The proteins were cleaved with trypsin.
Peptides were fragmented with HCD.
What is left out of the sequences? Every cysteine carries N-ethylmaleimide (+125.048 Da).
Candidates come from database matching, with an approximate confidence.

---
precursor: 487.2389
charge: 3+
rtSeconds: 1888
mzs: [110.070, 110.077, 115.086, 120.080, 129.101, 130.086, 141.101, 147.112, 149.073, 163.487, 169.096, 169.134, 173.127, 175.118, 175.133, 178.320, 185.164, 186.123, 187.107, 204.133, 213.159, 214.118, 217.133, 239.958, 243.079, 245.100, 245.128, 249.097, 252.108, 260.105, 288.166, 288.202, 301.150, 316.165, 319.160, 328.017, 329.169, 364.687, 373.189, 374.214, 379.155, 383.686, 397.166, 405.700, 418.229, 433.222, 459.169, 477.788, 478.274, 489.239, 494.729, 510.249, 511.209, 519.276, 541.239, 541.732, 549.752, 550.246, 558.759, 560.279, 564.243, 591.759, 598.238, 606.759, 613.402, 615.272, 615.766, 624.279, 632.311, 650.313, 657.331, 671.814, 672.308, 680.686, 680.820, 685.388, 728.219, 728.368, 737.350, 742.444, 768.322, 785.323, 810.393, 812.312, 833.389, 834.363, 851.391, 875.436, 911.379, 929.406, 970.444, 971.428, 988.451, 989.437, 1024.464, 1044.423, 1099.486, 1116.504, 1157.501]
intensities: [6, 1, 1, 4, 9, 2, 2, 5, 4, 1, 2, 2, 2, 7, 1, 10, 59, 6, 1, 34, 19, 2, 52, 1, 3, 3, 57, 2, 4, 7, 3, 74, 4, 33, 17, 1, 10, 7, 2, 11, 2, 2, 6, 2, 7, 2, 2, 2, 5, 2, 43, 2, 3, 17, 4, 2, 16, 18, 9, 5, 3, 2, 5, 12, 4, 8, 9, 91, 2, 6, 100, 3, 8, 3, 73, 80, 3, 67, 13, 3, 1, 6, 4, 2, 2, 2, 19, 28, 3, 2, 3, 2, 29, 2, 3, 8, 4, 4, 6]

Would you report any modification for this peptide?
No, none.

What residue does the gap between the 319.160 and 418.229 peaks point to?
Here the gap is 99.069, a match for valine (V) with its residue mass of 99.068.

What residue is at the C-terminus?
Lysine, written K.

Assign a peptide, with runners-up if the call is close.
VLMQHNSMTVDGK (99%)

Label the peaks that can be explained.
mz,ion
624.279,y(11) 2+
680.820,y(12) 2+
185.164,a(2)
494.729,y(9) 2+
204.133,y(2)
988.451,y(9)
213.159,b(2)
851.391,y(8)
550.246,y(10)-NH3 2+
519.276,y(5)
319.160,y(3)
549.752,y(10)-H2O 2+
737.350,y(7)
615.766,y(11)-NH3 2+
129.101,y(1)-H2O
558.759,y(10) 2+
615.272,y(11)-H2O 2+
672.308,y(12)-NH3 2+
418.229,y(4)
260.105,int MQ
110.070,imm H
397.166,int MQH
186.123,y(2)-H2O
650.313,y(6)
147.112,y(1)
1099.486,y(10)-NH3
810.393,b(7)
301.150,y(3)-H2O
1116.504,y(10)
252.108,int HN
970.444,y(9)-H2O
511.209,int MQHN
671.814,y(12)-H2O 2+
1024.464,b(9)-H2O
510.249,int LMQH
405.700,b(7) 2+
833.389,y(8)-H2O
971.428,y(9)-NH3
373.189,int LMQ
834.363,y(8)-NH3
130.086,y(1)-NH3
632.311,y(6)-H2O
187.107,y(2)-NH3

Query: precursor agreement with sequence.
Theoretical m/z 487.2392; mass error -0.7 ppm.

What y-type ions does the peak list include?
y1, y2, y3, y4, y5, y6, y7, y8, y9, y10, y11 and y12.

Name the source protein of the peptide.
U4/U6 snRNA-associated-splicing factor PRP24 (AAT19DRAFT_11173, A0A2S9ZXG1, Rhodotorula toruloides), residues 933 to 945 (shared; other genes: 1).